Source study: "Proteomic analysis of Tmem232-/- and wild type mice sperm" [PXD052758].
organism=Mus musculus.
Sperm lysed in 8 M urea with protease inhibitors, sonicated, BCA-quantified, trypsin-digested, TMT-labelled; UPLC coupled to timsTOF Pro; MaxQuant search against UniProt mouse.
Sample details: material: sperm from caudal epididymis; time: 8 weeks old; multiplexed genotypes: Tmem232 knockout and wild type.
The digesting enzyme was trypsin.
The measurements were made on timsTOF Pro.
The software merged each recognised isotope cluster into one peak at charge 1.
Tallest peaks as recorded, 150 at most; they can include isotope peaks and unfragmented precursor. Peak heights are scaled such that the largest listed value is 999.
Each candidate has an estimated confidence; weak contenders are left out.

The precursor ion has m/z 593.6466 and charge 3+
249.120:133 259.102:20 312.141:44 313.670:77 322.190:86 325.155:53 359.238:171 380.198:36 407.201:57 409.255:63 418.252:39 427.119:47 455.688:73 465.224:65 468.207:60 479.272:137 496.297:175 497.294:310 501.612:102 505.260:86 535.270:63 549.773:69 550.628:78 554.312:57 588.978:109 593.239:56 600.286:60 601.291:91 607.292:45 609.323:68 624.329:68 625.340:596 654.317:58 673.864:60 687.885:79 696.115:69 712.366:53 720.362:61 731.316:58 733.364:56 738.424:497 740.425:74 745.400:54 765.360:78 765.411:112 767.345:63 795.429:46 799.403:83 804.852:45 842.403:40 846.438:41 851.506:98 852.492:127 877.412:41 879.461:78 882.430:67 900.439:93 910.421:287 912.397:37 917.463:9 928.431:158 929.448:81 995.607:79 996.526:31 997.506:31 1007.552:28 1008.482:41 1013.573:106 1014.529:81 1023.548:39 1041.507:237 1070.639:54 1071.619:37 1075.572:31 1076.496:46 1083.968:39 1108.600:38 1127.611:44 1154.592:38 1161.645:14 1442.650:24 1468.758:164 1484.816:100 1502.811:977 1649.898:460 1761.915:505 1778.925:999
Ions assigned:
parent	1778.925
y12	1502.811
y5	625.340
y6	738.424
y13	1649.898
b7-H2O	910.421
b8	1041.507
y4	496.297
y3	359.238
b7	928.431
y4-NH3	479.272
a2	249.120
y12^3	501.612
y12-H2O	1484.816
y7	851.506
y11^2	687.885
b6	765.360
b5-H2O	600.286
b9	1154.592
b2-H2O	259.102
y9	1161.645
Potential peptides:
#1 EFQGRFYLLEHAIR: confident, 99%
Modifications: none
Elemental formula: C83H123N23O21
Calculated mass: 1777.9264 Da
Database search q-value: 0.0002
Measured neutral mass: 1777.918 Da
Residues whose order the peaks leave open: G4-R5, A12-R14